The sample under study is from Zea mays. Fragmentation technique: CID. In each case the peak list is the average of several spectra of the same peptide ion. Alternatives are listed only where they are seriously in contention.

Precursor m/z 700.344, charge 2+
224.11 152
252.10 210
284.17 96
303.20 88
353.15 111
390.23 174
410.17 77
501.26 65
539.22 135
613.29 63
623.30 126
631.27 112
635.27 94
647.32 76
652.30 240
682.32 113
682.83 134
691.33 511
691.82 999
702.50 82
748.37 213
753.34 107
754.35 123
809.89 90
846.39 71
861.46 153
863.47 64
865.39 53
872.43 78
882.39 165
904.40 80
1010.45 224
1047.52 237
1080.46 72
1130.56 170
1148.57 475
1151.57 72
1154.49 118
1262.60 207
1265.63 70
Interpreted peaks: a2 (224.11) | b2 (252.10) | y3 (303.20) | b3 (353.15) | y4 (390.23) | b4 (410.17) | y5-NH3 (501.26) | b5 (539.22) | y12-NH3++ (623.30) | b6-NH3 (635.27) | y6 (647.32) | b6 (652.30) | precursor-H2O++ (691.33) | precursor-NH3++ (691.82) | y7 (748.37) | b7 (753.34) | y8 (861.46) | b8 (882.39) | b9 (1010.45) | y10 (1047.52) | y11-H2O (1130.56) | y11 (1148.57) | b11 (1154.49) | y12 (1262.60)
Candidate: HNTGELTEQSGVK
Assignment confidence: almost certain, 99%
Modified residues: none
Chemical formula: C57H94N18O23
Monoisotopic mass: 1398.6739 Da
Cleavages seen: 11 of 12
Order taken from the database: V12-K13